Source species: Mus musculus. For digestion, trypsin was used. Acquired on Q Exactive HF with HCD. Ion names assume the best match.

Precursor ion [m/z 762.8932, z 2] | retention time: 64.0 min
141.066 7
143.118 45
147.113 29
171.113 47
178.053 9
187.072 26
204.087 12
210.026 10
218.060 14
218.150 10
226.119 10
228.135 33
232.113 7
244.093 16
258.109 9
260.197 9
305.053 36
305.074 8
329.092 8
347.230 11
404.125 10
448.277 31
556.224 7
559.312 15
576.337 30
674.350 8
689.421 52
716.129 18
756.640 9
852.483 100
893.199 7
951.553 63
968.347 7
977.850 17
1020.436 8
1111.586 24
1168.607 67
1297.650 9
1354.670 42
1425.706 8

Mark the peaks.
{"852.483": "y7", "1168.607": "y10", "951.553": "y8", "689.421": "y6", "171.113": "b2", "143.118": "a2", "1354.670": "y12", "228.135": "b3", "448.277": "y4", "576.337": "y5", "147.113": "y1", "187.072": "internal GE", "1111.586": "y9", "244.093": "internal GEG", "559.312": "y5-NH3", "218.060": "internal GC[Carbamidomethyl]", "347.230": "y3", "404.125": "internal GEGC[Carbamidomethyl]", "1297.650": "y11", "258.109": "internal AGE", "260.197": "y2", "1425.706": "y13", "556.224": "b6-H2O"}

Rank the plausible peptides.
VAGEGC[Carbamidomethyl]VYLQTSLK, 0.99

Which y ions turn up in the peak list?
y1, y2, y3, y4, y5, y6, y7, y8, y9, y10, y11, y12 and y13.

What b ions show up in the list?
b2 and b3.

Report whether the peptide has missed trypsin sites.
Zero missed sites.